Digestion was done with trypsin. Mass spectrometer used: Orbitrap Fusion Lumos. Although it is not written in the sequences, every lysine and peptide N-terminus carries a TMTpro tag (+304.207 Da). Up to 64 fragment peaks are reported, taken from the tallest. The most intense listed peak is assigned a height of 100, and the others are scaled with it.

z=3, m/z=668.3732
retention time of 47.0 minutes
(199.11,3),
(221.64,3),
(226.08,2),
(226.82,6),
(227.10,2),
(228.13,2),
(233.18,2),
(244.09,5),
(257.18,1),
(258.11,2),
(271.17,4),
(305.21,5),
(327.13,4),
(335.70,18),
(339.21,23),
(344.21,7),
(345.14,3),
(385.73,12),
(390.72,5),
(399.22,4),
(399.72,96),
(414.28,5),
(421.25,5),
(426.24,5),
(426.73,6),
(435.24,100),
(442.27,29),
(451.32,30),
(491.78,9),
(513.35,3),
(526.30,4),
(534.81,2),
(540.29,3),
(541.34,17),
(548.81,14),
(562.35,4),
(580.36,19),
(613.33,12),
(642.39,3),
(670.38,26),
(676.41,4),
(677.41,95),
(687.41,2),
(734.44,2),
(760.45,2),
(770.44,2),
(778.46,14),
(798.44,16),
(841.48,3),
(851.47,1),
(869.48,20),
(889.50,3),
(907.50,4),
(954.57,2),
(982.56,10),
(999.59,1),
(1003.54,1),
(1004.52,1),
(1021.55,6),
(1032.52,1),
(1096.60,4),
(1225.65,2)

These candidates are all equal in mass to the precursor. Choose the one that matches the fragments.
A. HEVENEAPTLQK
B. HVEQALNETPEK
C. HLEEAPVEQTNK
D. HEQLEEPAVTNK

HVEQALNETPEK, candidate B.

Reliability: confident
Peak assignments: 435.24 (b5++), 399.72 (b4++), 677.41 (y3+), 451.32 (y1+), 442.27 (b1+), 670.38 (b3+), 339.21 (y3++), 869.48 (b5+), 580.36 (y2+), 335.70 (b3++), 541.34 (b2+), 798.44 (b4+), 548.81 (b7++), 778.46 (y4+), 613.33 (b8++), 982.56 (b6+), 491.78 (b6++), 1021.55 (y6+), 426.73 (b5-NH3++), 305.21 (cleaved tag), 414.28 (a1+), 244.09 (int NE), 426.24 (b5-H2O++), 390.72 (b4-H2O++), 327.13 (int NET-H2O), 907.50 (y5+), 1096.60 (b7+), 271.17 (b2++), 562.35 (y2-H2O+), 345.14 (int NET), 540.29 (b7-NH3++), 889.50 (y5-H2O+), 199.11 (int TP), 642.39 (a3+), 221.64 (b1++), 513.35 (a2+), 841.48 (a5+), 770.44 (a4+), 1225.65 (b8+), 228.13 (int LN), 226.08 (int NE-H2O), 954.57 (a6+), 227.10 (int PE), 760.45 (y4-H2O+), 258.11 (int EQ), 1003.54 (y6-H2O+), 1004.52 (y6-NH3+), 851.47 (b5-H2O+)